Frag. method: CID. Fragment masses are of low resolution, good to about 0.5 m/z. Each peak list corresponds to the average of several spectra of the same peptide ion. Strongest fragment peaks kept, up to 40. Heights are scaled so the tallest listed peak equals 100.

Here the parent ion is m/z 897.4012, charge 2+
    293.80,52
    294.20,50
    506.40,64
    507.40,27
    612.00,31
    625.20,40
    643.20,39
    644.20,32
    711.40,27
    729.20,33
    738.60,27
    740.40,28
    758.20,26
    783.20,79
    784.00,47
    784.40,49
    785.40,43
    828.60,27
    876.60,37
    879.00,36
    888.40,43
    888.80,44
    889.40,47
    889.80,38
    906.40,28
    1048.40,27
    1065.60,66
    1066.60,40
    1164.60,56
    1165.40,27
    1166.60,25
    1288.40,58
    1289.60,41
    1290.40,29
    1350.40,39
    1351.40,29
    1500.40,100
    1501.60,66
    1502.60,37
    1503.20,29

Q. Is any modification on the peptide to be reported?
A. Yes. Present: carbamidomethylation on C8.

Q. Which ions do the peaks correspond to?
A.
294.20  y2 +FK
506.40  y4 +PD
643.20  y5 +H
758.20  y6 +D
1065.60  y8 +C[Carbamidomethyl]F
1164.60  y9 +V
1350.40  y10 +W
783.20  y13++ +SGA
729.20  b7
889.40  b8 +C[Carbamidomethyl]
1288.40  b11 +FDH
1500.40  b13 +PD
1048.40  y8-NH3
711.40  y11++ or b7-H2O
888.40  precursor-H2O++
507.40  y4 isotope
1066.60  y8 isotope
1165.40  y9 isotope
1289.60  b11 isotope
1351.40  y10 isotope
1501.60  b13 isotope

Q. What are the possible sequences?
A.
* VESGAWVC[Carbamidomethyl]FDHPDFK (prob. 99%)

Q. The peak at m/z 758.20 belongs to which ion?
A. At m/z 758.20 the ion is y6, which denotes the last 6 residues (DHPDFK), charge 1+.

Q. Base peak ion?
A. You are looking at b13 at m/z 1500.40, which corresponds to the first 13 residues (VESGAWVCFDHPD), charge 1+.

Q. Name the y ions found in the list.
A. y2, y4, y5, y6, y8, y9, y10 and y13.